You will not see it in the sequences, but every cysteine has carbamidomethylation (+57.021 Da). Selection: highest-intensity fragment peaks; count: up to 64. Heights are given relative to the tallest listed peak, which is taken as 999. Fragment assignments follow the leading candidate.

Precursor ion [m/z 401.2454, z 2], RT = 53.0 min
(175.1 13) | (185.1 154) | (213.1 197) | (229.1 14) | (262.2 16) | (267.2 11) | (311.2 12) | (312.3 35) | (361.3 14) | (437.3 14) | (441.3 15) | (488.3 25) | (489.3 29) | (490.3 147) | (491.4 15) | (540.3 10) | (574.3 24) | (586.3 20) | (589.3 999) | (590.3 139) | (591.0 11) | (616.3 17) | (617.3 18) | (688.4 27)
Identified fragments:
175.1: y(1)
262.2: y(2)
490.3: y(4)
589.3: y(5)
688.4: y(6)
213.1: b(2)
312.3: b(3)
441.3: b(4)
540.3: b(5)
185.1: a(2)
491.4: y(4) iso1
590.3: y(5) iso1
Putative peptide: IVVEVSR (99%)
Elemental formula: C35H64N10O11
Calculated mass: 800.4756 Da
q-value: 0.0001
Protein: Uncharacterized protein (Bd2212, Q6ML11)
Protein's organism: Bdellovibrio bacteriovorus
Measured neutral mass: 800.476 Da
Stretches of unproven order: none

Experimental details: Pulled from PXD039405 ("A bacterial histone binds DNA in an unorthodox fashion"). Sample conditions: organism: Bdellovibrio bacteriovorus; material: cells; extract: sucrose gradient top fraction (soluble cytosolic proteins); method: LTQ Orbitrap Velos, CID, 120 min stepped gradient. The protein sample was treated with trypsin for digestion. The experiment used CID for fragmentation. Fragment tolerance: 0.5 m/z.